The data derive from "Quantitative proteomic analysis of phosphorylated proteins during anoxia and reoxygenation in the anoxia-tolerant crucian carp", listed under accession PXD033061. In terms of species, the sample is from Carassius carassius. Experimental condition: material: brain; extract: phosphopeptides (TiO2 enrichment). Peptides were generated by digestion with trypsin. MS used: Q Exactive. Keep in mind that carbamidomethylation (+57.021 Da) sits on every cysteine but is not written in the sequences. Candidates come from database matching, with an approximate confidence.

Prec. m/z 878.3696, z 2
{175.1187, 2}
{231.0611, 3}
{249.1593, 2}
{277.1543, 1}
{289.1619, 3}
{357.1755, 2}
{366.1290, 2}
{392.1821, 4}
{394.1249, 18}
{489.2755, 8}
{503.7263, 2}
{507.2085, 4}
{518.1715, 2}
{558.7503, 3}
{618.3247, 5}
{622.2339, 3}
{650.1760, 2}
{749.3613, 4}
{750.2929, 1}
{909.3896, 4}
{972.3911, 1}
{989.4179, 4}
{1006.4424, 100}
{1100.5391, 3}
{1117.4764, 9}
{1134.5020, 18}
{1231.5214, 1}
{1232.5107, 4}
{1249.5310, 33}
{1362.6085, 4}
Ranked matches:
  DDYLDQPCMESINR, 99%
Modifications: only the fixed ones; Elemental formula: C71H110N20O28S2; Calculated monoisotopic mass: 1754.7240 Da; From protein: Rab GDP dissociation inhibitor (LOC113067954, A0A6P6MJN0); Location: 195-208; Cleavage: one end was not made by the enzyme; Order not fixed by the main ion series: S11-I12
Assignments:
y1 +R 175.1187
y2 +N 289.1619
y4 +SI 489.2755
y5 +E 618.3247
y6 +M 749.3613
y7 +C 909.3896
y8 +P 1006.4424
y8++ 503.7263
y9 +Q 1134.5020
y10 +D 1249.5310
y11 +L 1362.6085
b2 +DD 231.0611
b3 +Y 394.1249
b4 +L 507.2085
b5 +D 622.2339
b6 +Q 750.2929
y8-NH3 989.4179
y9-NH3 1117.4764
y9-H2O++ 558.7503
y10-H2O 1231.5214
y10-NH3 1232.5107
a3 366.1290
internal-YL-CO 249.1593
internal-YL 277.1543
internal-LDQ 357.1755
internal-DYL 392.1821
internal-PCME 518.1715